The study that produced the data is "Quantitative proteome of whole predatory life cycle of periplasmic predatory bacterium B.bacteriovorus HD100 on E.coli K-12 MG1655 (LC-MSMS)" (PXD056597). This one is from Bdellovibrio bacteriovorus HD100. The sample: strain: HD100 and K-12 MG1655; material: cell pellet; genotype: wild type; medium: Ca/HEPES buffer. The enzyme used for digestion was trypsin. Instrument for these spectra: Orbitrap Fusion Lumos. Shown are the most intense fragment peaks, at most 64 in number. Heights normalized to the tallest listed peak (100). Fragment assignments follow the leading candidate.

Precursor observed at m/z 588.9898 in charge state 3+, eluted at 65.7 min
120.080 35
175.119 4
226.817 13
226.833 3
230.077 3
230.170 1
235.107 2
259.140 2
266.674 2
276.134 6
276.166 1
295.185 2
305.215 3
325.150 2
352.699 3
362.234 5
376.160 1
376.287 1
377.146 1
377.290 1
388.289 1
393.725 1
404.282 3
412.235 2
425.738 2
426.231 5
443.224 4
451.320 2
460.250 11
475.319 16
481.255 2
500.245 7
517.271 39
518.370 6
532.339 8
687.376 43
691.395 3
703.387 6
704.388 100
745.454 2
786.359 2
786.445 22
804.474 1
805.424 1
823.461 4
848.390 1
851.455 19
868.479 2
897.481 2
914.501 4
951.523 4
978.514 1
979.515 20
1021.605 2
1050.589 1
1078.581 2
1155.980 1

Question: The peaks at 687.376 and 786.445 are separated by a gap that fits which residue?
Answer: It works out to 99.069, which fits valine (V) (residue mass 99.068).

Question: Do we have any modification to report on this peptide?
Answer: Yes. To report: a TMTpro tag on the N-terminus.

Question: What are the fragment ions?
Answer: 175.119 -> y1, 276.166 -> y2, 460.250 -> y4, 517.271 -> y5, 259.140 -> y5^2, 687.376 -> y7, 786.445 -> y8, 393.725 -> y8^2, 914.501 -> y9, 362.234 -> b1, 475.319 -> b2, 532.339 -> b3, 704.388 -> b5, 851.455 -> b6, 979.515 -> b7, 1078.581 -> b8, 443.224 -> y4-NH3, 500.245 -> y5-NH3, 897.481 -> y9-NH3, 823.461 -> a6, 951.523 -> a7, 1050.589 -> a8, 230.077 -> int. GGD, 276.134 -> int. FQ, 377.146 -> int. GGDF, 120.080 -> imm. F, 305.215 -> intact tag

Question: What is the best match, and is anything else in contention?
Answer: (+304.21)-GLGGDFQVVAGPSTR, 99%

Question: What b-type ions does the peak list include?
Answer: b1, b2, b3, b5, b6, b7 and b8.

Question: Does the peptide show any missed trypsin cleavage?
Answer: The peptide contains none.

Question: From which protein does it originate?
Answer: Penicillin G acylase (Bd2313, Q6MKS0), residues 666 to 680.